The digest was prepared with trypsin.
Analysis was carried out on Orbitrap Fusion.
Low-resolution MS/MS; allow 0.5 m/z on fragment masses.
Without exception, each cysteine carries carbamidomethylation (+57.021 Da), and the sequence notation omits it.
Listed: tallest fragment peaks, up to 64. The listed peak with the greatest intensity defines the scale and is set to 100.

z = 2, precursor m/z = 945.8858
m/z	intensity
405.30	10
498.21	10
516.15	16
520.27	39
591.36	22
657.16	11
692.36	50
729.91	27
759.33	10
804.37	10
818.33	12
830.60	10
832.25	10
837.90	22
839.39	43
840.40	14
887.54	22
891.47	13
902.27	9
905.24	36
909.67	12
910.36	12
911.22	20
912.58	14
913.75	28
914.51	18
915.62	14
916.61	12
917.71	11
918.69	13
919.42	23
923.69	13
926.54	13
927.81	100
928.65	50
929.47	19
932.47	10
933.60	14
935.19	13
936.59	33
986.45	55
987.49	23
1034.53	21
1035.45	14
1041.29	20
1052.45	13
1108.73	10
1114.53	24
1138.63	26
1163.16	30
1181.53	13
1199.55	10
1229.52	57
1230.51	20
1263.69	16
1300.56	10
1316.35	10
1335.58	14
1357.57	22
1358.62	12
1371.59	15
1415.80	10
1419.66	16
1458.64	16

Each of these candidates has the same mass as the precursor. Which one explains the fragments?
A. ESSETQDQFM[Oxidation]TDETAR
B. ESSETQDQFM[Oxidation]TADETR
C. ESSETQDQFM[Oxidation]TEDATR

Answer: B
Matched b and y ions: 15 for A, 17 for B and 14 for C.

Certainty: 0.99
Peak annotations:
405.30  y3
516.15  b5-H2O
520.27  y4
591.36  y5
692.36  y6
729.91  y12^2
759.33  b7-H2O
837.90  y14^2
839.39  y7
840.40  y7 M+1
905.24  b8
936.59  parent-H2O^2
986.45  y8
987.49  y8 M+1
1034.53  b9-H2O
1052.45  b9
1114.53  y9
1181.53  b10-H2O
1199.55  b10
1229.52  y10
1230.51  y10 M+1
1300.56  b11
1357.57  y11
1358.62  y11 M+1
1371.59  b12
1458.64  y12